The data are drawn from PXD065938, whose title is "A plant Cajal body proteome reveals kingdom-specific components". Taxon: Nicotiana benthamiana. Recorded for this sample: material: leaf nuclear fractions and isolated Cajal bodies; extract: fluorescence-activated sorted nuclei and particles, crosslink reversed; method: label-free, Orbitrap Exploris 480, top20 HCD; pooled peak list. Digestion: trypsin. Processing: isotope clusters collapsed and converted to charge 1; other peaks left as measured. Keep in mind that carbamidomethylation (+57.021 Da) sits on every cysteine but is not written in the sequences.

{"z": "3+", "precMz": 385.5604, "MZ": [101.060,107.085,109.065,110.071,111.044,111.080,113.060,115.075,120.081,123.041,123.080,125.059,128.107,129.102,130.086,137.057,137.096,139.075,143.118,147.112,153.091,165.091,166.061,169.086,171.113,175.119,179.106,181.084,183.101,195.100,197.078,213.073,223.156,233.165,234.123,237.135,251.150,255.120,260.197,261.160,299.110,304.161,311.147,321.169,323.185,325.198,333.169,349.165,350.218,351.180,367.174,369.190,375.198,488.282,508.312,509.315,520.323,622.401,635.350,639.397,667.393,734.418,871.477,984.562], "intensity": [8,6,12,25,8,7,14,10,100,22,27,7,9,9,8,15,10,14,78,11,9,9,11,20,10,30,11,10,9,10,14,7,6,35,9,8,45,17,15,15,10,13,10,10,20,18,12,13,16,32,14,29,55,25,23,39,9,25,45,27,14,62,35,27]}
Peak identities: 175.12 -> y1 +R; 304.16 -> y2 +E; 375.20 -> y3 +A; 488.28 -> y4 +L; 635.35 -> y5 +F; 734.42 -> y6 +V; 871.48 -> y7 +H; 984.56 -> y8 +L; 171.11 -> b2 +GL; 520.32 -> b5 +LHV; 667.39 -> b6 +F; 325.20 -> b6-H2O^2; 143.12 -> a2; 639.40 -> a6; 223.16 -> internal-LH-CO; 233.17 -> internal-FL-CO; 237.14 -> internal-HV; 251.15 -> internal-LH; 261.16 -> internal-FL; 350.22 -> internal-LHV; 110.07 -> imm. H; 120.08 -> imm. F
Hits:
- GLLHVFLAER [0.99]
Mods: none; Molecular formula: C54H87N15O13; Monoisotopic mass: 1153.6608 Da; Error: -1.2 ppm; Share of listed intensity explained: 55%; Bonds covered: 8 of 9; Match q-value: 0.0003; Order not shown by the fragments: G1-L2